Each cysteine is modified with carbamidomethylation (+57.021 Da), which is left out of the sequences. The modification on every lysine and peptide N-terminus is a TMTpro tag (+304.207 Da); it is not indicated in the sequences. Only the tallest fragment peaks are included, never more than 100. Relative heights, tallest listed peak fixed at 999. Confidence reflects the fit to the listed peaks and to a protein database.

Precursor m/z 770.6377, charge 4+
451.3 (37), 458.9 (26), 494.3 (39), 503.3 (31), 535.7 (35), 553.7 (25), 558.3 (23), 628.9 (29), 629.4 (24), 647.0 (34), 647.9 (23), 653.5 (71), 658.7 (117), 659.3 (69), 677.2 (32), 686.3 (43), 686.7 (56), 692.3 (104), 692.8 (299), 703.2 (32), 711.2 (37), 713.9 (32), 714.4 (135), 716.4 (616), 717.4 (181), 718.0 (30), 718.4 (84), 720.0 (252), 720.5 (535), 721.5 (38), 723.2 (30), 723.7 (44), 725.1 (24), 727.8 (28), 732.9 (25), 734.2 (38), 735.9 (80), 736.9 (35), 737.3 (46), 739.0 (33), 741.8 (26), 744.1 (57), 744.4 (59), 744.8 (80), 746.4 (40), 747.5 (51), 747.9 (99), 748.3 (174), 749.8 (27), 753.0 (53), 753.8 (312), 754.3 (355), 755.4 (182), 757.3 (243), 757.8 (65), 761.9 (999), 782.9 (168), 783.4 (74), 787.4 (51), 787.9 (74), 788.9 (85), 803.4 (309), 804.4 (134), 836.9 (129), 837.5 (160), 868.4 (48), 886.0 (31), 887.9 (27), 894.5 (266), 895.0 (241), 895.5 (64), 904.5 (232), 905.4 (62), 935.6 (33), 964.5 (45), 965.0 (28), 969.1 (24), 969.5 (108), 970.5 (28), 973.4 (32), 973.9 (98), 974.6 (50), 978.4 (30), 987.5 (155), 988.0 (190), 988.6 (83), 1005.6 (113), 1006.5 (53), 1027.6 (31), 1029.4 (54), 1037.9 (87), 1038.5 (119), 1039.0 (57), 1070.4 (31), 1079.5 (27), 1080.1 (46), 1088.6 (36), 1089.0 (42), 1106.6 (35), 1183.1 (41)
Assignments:
716.4 y(6)
803.4 y(7) +S
904.5 y(8) +T
1005.6 y(9) +T
1106.6 y(10) +T
754.3 y(13)^2 +VDW
868.4 y(15)^2 +TQ
836.9 b(13)^2
894.5 b(14)^2 +D
969.5 b(7)-H2O
1037.9 b(16)^2 or y(18)-H2O^2
717.4 y(6) M+1
804.4 y(7) M+1
905.4 y(8) M+1
970.5 b(7)-H2O M+1
1006.5 y(9) M+1
Best candidate: IAEQVAAYHGTQVDWTTTSPDDLTR
Est. probability: 99%
Could also be: none in contention
Monoisotopic mass: 3078.5219 Da
Precursor error: -0.1 ppm
Bonds covered: 9 of 24
From protein: Mannose-1-phosphate guanylyltransferase / Phosphomannomutase (KY5_1117c, A0A291Q3S1)
Position in protein: 666-690
Protein's organism: Streptomyces formicae
Measured neutral mass: 3078.522 Da
Stretches of unproven order: I1-G10, T11-Q12, P20-R25

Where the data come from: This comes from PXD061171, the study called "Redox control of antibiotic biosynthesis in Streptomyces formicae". Organism of origin: Streptomyces formicae. The sample: material: whole-cell biomass; medium: SFM agar; time: 5 days growth. Proteins were subjected to digestion with trypsin. Precursors were fragmented using CID; instrument: Orbitrap Eclipse. MS2 resolution: low (0.5 m/z tolerance).